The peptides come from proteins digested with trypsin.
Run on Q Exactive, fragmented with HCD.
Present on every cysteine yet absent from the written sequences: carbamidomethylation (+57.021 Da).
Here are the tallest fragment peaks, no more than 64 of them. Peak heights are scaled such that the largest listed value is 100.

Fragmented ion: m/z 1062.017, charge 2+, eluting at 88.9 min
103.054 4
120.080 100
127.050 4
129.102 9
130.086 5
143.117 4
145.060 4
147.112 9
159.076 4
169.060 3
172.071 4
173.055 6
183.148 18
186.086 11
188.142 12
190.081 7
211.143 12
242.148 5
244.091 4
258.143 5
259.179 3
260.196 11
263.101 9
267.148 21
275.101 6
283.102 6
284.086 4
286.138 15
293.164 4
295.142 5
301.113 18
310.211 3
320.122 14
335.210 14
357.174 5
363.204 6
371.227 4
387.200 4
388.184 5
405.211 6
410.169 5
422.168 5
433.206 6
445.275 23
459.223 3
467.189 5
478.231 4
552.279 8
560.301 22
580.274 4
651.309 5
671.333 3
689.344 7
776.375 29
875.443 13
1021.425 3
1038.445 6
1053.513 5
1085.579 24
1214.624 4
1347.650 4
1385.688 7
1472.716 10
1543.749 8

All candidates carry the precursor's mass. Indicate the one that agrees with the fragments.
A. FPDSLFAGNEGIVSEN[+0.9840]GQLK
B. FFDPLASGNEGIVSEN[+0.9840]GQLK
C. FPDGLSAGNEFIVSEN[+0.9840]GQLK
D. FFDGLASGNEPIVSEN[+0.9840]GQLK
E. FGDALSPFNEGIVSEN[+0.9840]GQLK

D, sequence FFDGLASGNEPIVSEN[+0.9840]GQLK. Series b and y, matched ions: 8 for A, 10 for B, 8 for C, 19 for D and 9 for E.

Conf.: 0.99
Ions assigned: imm. F at 120.080; y7 at 776.375; y10 at 1085.579; y4 at 445.275; y5 at 560.301; a2 at 267.148; internal-GNE at 301.113; internal-PI-CO at 183.148; internal-DGL at 286.138; internal-FDG at 320.122; y8 at 875.443; internal-PI at 211.143; y2 at 260.196; internal-GQ at 186.086; y14 at 1472.716; y1 at 147.112; y1-H2O at 129.102; internal-FD at 263.101; a5 at 552.279; y15 at 1543.749; y6 at 689.344; y13 at 1385.688; internal-GNE-H2O at 283.102; b10 at 1038.445; internal-DG at 173.055; internal-FDGL at 433.206; b3 at 410.169; internal-QL at 242.148; b6 at 651.309; internal-DGLA at 357.174; b2 at 295.142; b4 at 467.189; y1-NH3 at 130.086; b5 at 580.274; internal-SG at 145.060; internal-SG-H2O at 127.050; internal-NE at 244.091; y3-NH3 at 371.227; internal-GN at 172.071; y11 at 1214.624; b13 at 1347.650; internal-AS at 159.076; b10-NH3 at 1021.425; y6-H2O at 671.333; internal-PIV at 310.211